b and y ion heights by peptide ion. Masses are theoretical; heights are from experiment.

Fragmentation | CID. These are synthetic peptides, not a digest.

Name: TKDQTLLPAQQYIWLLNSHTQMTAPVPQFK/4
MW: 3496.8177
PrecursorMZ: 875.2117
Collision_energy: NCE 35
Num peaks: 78
345.177 2 b3
358.211 7 y6^2
400.729 1 b7^2
422.240 2 y3
449.256 1 b8^2
473.235 2 b4
484.774 3 b9^2
491.250 3 y13^3
509.773 2 y9^2
519.293 19 y4
529.265 2 y14^3
548.803 3 b10^2
573.802 2 y10^2
574.283 3 b5
604.654 4 y16^3
612.833 9 b11^2
618.361 3 y5
666.680 4 y17^3
687.367 21 b6
692.856 7 y12^2
694.364 15 b12^2
704.375 8 y18^3
715.414 100 y6
736.372 13 y13^2
750.906 19 b13^2
758.729 4 y19^3
784.750 16 b20^3
786.451 19 y7
793.393 31 y14^2
800.451 60 b7
801.416 29 y20^3
827.436 16 b21^3
843.946 28 b14^2
849.935 32 y15^2
867.781 5 y22^3
887.499 12 y8
897.504 6 b8
900.488 80 b15^2
906.477 29 y16^2
928.478 36 b24^3
937.827 24 y24^3
957.030 9 b16^2
960.829 5 b25^3
968.541 10 b9
975.521 7 y25^3
993.851 10 b26^3
999.517 89 y17^2
1009.204 3 y26^3
1014.052 9 b17^2
1018.539 9 y9
1026.202 5 b27^3
1051.890 7 y27^3
1056.059 47 y18^2
1057.568 23 b18^2
1068.889 7 b28^3
1090.232 7 y28^3
1096.600 7 b10
1117.911 6 b29^3
1126.097 7 b19^2
1132.931 4 y29^3
1137.591 23 y19^2
1146.598 4 y10
1176.621 8 b20^2
1201.620 9 y20^2
1224.658 4 b11
1240.650 21 b21^2
1247.645 3 y11
1265.649 2 y21^2
1301.168 2 y22^2
1306.171 8 b22^2
1349.694 6 y23^2
1356.694 2 b23^2
1384.704 2 y12
1387.722 3 b12
1392.213 11 b24^2
1406.236 1 y24^2
1490.273 2 b26^2
1500.806 1 b13

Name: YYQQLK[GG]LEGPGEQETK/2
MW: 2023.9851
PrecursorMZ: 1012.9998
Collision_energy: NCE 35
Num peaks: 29
377.203 2 y3
455.193 4 b3
487.725 4 y9^2
505.262 7 y4
583.251 6 b4
634.304 3 y5
691.326 3 y6
696.335 19 b5
785.907 2 y13^2
788.378 32 y7
824.902 3 b13^2
845.400 100 y8
849.936 5 y14^2
931.468 5 y15^2
938.473 26 b6
939.947 8 b15^2
974.443 43 y9
1051.557 18 b7
1087.527 60 y10
1180.600 46 b8
1237.621 13 b9
1329.664 40 y11
1391.695 1 b11
1442.749 15 y12
1520.738 8 b12
1570.807 7 y13
1648.797 3 b13
1777.839 5 b14
1878.887 1 b15

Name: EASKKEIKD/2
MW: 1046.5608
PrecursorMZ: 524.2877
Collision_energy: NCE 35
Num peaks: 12
262.140 6 y2
375.224 19 y3
416.214 3 b4
424.248 10 y7^2
457.769 100 b8^2
459.766 14 y8^2
504.266 11 y4
544.309 3 b5
632.361 5 y5
673.352 5 b6
786.436 6 b7
847.488 5 y7

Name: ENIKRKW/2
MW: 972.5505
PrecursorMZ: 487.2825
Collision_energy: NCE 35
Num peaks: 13
205.097 6 y1
244.093 10 b2
309.198 3 y4^2
321.190 4 b5^2
333.192 6 y2
357.177 5 b3
365.740 11 y5^2
385.238 100 b6^2
422.761 33 y6^2
617.388 21 y4
641.373 7 b5
730.472 10 y5
769.468 12 b6

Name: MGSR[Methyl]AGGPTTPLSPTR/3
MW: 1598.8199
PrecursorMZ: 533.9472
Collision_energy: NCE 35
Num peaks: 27
335.698 90 y6^2
364.679 5 b8^2
373.219 12 y3
386.222 12 y7^2
415.203 7 b9^2
446.218 2 b4
460.251 37 y4
465.727 34 b10^2
485.272 5 y9^2
513.783 61 y10^2
514.253 7 b11^2
517.255 3 b5
570.795 14 b12^2
573.336 12 y5
574.277 3 b6
577.812 1 y12^2
614.311 9 b13^2
631.298 4 b7
662.838 1 b14^2
670.388 100 y6
706.386 1 y14^2
713.361 1 b15^2
734.897 9 y15^2
771.436 6 y7
829.398 7 b9
872.484 2 y8
930.446 40 b10

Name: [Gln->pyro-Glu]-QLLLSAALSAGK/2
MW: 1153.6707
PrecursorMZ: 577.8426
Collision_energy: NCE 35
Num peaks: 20
204.134 5 y2
275.171 10 y3
338.207 23 b3
362.203 45 y4
409.243 5 y9^2
451.292 52 b4
465.785 20 y10^2
475.287 29 y5
538.324 25 b5
546.325 41 y6
609.361 8 b6
617.362 37 y7
680.398 31 b7
704.394 100 y8
793.482 35 b8
817.478 15 y9
880.514 14 b9
930.562 1 y10
951.551 2 b10
1008.572 6 b11